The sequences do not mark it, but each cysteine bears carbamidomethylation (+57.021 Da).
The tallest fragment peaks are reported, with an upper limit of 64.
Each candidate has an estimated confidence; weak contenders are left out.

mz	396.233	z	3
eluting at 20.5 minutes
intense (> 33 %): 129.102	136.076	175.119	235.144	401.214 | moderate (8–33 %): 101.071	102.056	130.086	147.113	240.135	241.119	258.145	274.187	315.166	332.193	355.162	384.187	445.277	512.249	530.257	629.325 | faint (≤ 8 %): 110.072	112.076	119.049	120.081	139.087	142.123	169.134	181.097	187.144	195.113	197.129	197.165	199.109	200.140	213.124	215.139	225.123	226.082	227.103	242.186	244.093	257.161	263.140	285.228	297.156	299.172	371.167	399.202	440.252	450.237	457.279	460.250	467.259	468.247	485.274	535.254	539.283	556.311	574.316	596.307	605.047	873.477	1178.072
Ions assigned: y_1 147.113 | y_3 332.193 | y_4 445.277 | y_5 574.316 | b_2 258.145 | b_4 485.274 | y_1-H2O 129.102 | y_1-NH3 130.086 | y_2-H2O 257.161 | y_3-NH3 315.166 | y_5-H2O 556.311 | b_2-H2O 240.135 | b_2-NH3 241.119 | b_3-NH3 355.162 | b_4-H2O 467.259 | b_4-NH3 468.247 | a_4 457.279 | int LGQ 299.172 | Imm-Q 101.071 | Imm-E 102.056
Proposed peptide: KENLKELGQK, probability 99%
Elemental formula: C51H91N15O17
Calculated monoisotopic mass: 1185.6717 Da
Share of listed intensity explained: 41%
From protein: Phospho-sugar mutase (pgcA, A0A0B7H150)
Order taken from the database: K1-E2, N3-L4, G8-Q9

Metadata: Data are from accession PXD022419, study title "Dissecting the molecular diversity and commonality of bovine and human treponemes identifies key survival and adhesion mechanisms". The sample: material: cell pellet. Protease: trypsin. Acquired on Q Exactive.